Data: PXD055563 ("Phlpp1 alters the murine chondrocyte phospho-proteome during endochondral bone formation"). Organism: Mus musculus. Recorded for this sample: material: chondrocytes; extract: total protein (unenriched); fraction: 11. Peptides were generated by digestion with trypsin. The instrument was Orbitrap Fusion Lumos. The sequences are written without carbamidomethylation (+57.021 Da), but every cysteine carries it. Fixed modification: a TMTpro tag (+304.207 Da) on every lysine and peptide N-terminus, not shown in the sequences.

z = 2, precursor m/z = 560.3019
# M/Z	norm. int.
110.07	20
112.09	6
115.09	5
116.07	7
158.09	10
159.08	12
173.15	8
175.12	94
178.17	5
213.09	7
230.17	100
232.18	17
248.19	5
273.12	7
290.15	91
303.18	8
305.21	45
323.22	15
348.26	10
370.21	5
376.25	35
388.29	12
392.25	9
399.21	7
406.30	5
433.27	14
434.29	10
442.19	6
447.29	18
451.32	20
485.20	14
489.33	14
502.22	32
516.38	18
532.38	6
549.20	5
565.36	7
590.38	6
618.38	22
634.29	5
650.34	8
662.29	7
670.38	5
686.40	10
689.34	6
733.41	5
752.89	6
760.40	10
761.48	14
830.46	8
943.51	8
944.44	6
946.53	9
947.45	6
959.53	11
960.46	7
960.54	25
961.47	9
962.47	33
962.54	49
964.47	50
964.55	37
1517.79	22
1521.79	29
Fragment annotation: 175.12 y1 +R; 290.15 y2 +D; 502.22 y4 +PD; 376.25 b1 +A; 489.33 b2 +L; 618.38 b3 +E; 830.46 b5 +PD; 158.09 y1-NH3; 273.12 y2-NH3; 485.20 y4-NH3; 348.26 a1; 590.38 a3; 112.09 imm. R-NH3; 305.21 tag ion
Candidate: ALEPDDR
Match probability: 0.99
Mods: only the fixed ones | Theoretical neutral mass: 1118.5892 Da | Matched intensity: 35% | Cleavages seen: 5 of 6 | Measured neutral mass: 1118.589 Da